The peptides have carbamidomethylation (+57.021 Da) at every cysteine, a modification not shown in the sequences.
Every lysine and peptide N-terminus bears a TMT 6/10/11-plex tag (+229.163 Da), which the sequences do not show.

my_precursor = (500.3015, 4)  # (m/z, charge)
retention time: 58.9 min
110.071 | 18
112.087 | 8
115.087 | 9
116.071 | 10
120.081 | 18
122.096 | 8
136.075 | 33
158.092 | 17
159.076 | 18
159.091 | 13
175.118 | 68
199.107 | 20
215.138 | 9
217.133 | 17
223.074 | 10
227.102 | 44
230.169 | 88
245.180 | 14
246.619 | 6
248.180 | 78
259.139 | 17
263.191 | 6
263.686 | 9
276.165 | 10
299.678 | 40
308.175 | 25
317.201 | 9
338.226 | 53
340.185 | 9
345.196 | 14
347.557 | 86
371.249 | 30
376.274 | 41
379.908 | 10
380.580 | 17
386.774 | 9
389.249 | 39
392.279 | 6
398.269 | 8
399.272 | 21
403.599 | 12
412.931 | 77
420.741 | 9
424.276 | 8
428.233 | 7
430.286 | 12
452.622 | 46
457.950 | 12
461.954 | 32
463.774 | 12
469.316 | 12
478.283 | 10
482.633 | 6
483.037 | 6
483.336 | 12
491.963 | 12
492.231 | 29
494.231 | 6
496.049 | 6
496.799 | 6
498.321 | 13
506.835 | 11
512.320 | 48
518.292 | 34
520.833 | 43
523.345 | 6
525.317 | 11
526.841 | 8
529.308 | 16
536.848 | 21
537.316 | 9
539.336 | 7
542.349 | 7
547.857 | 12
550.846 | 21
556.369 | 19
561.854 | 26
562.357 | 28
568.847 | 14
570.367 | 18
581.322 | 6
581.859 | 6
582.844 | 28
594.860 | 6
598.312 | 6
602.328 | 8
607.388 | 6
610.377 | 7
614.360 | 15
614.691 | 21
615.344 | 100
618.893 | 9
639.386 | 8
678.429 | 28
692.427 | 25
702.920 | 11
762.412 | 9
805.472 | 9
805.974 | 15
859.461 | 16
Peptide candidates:
#1 AKRPEVPFPEITR: 99%
Modifications: only the fixed ones
Monoisotopic mass: 1997.1828 Da
Mass error: -2.9 ppm
Intensity explained: 47%
Backbone bonds with an ion: 8 of 12
Organism: Mus musculus
Explained peaks:
615.344	y5
230.169	tag ion
347.557	b5+++
412.931	b7+++
175.118	y1
512.320	b5-NH3++
520.833	b5++
389.249	y3
518.292	y4
461.954	b8+++
562.357	b6-NH3++ iso1
561.854	b6-NH3++
308.175	y5++
692.427	b8++
399.272	b3-NH3++
120.081	imm F
570.367	b6++
158.092	y1-NH3
259.139	y2-NH3
380.580	b6+++
859.461	y7
805.974	b10++ iso1
276.165	y2
762.412	y6
340.185	int. PEI
618.893	b7++
537.316	b10+++
805.472	b10++
112.087	imm R-NH3
610.377	b7-NH3++
496.049	precursor-NH3++++
598.312	y5-NH3

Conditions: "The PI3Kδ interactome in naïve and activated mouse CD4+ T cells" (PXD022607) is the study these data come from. Sample organism: Mus musculus. Experimental condition: material: CD4+ T cell blasts; extract: streptavidin affinity purification; mixed: p110δ-AviTag vs control pull-down, unstimulated vs TCR-stimulated. Proteolysis: trypsin. The mass spectrometer used was Q Exactive Plus, with HCD as the fragmentation method.